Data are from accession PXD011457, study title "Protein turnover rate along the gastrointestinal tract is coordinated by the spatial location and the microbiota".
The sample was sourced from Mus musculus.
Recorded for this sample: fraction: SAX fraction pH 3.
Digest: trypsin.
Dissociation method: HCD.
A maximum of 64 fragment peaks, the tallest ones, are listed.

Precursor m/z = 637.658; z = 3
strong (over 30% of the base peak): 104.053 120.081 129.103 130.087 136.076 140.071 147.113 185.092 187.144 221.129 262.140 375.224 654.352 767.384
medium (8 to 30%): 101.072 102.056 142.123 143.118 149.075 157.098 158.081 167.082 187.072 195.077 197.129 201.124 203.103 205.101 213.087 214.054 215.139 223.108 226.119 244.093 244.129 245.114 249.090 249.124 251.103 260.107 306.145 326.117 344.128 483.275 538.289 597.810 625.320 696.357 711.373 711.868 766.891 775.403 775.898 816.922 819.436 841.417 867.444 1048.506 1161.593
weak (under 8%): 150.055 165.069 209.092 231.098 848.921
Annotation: 147.11 y_1; 262.14 y_2; 375.22 y_3; 538.29 y_4; 625.32 y_5; 696.36 y_6; 483.28 y_8++; 597.81 y_10++; 654.35 y_11++; 711.37 y_12++; 775.40 y_13++; 848.92 y_14++; 215.14 b_2; 129.10 y_1-H2O; 130.09 y_1-NH3; 244.13 y_2-H2O; 245.11 y_2-NH3; 766.89 y_13-NH3++; 816.92 y_14-CH4SO++; 197.13 b_2-H2O; 187.14 a_2; 223.11 int. SY-CO; 249.09 int. TM[Oxidation]; 251.10 int. SY; 101.07 Q immonium; 104.05 M immonium; 136.08 Y immonium
Proposed peptides:
1) ITM[Oxidation]QNLNDRLASYLDK [80%]
2) LTM[Oxidation]QNLNDRLASYLDK [20%]